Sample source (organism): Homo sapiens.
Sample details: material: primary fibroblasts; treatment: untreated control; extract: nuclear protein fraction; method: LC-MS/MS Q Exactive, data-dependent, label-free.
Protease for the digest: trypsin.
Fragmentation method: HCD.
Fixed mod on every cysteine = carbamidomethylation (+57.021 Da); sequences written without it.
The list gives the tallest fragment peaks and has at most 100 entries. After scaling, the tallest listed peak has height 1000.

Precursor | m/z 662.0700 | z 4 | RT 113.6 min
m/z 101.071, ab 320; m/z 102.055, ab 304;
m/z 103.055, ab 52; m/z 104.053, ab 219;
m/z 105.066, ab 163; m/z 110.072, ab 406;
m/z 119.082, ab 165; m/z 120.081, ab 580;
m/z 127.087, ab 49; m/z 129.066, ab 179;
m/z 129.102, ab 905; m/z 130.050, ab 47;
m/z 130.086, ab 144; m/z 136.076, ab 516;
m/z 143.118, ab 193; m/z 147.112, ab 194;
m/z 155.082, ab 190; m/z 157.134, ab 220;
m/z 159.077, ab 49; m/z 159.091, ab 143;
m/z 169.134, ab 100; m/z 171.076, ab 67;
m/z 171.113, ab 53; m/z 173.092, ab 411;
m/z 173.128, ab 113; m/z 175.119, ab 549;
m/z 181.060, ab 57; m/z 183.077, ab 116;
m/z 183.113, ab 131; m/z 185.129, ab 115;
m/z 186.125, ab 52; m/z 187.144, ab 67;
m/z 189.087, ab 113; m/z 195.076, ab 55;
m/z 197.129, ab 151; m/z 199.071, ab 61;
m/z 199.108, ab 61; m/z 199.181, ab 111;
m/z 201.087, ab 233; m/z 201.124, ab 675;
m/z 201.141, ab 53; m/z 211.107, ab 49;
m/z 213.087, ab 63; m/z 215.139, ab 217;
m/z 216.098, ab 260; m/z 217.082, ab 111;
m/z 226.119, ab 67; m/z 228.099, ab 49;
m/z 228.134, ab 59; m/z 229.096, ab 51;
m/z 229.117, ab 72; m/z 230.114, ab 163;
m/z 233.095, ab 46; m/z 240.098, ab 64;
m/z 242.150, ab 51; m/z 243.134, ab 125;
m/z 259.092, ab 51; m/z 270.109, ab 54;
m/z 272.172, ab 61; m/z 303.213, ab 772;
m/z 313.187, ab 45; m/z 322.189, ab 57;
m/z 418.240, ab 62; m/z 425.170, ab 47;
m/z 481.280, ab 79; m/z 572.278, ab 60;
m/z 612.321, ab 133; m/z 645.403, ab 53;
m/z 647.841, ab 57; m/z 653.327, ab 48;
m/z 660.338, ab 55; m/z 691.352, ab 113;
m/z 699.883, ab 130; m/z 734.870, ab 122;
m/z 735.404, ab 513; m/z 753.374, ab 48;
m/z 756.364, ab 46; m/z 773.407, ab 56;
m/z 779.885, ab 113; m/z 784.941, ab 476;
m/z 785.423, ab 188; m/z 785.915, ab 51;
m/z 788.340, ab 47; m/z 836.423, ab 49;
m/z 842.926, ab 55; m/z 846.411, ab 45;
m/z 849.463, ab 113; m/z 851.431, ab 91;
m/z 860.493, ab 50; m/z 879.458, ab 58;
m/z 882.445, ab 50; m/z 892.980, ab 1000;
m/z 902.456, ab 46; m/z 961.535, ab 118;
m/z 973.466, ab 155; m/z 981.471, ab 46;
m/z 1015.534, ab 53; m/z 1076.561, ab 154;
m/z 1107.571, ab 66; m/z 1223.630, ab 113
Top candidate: DLNSQADSLMTSSAFDTSQVKDKR isolated at M+1 [fairly confident, 90%]
Protein's organism: Homo sapiens | Measured neutral mass: 2644.251 Da (M+1 peak) | Order not fixed by the main ion series: D1-L2, N3-T11, S18-Q19, V20-K21
Peaks accounted for: y1 +R at 175.12, y2 +K at 303.21, y3 +D at 418.24, y5 +VK at 645.40, y7 +SQ at 860.49, y8 +T at 961.54, y8++ at 481.28, y9 +D at 1076.56, y10 +F at 1223.63, y10++ at 612.32, y11++ +A at 647.84, y12++ +S at 691.35, y13++ +S at 734.87, b2 +DL at 229.12, b2-H2O at 211.11, a2 at 201.12, imm(Q) at 101.07, imm(M) at 104.05, imm(F) at 120.08